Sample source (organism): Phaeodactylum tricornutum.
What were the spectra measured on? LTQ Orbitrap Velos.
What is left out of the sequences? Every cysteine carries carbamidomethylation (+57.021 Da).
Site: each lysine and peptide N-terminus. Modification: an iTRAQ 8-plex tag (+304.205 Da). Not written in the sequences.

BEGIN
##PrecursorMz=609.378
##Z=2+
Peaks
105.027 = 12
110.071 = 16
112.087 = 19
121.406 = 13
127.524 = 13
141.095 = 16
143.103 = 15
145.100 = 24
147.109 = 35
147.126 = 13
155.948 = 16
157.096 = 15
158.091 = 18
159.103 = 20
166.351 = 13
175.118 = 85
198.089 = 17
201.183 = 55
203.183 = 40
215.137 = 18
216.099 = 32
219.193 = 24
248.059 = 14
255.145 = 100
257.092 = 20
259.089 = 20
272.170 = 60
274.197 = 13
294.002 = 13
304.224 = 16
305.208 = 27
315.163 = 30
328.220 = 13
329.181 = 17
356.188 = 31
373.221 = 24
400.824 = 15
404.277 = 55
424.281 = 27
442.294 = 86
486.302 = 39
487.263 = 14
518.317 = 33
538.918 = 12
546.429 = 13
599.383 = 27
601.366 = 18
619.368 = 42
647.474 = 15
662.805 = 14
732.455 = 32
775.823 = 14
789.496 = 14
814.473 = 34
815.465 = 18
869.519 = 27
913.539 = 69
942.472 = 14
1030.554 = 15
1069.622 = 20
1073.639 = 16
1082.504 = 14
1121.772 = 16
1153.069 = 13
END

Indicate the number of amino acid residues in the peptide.
8 residues long.

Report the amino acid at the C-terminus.
It is arginine (R).

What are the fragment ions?
112.087 imm(R-NH3); 158.091 y1-NH3; 175.118 y1; 255.145 y2-NH3; 272.170 y2; 305.208 whole tag; 328.220 TLI internal; 329.181 NTL internal; 356.188 y3-NH3; 373.221 y3; 404.277 b1; 486.302 y4; 518.317 b2; 599.383 y5; 601.366 b3-H2O; 619.368 b3; 732.455 b4; 814.473 y7; 815.465 y7 13C

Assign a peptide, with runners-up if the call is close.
{"VNTLITPR": "near certain, 99%"}

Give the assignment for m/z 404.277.
The peak at m/z 404.277 is assigned to b1, which represents the first residue (V), charge 1+.

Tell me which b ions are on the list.
b1, b2, b3 and b4.

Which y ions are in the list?
y1, y2, y3, y4, y5 and y7.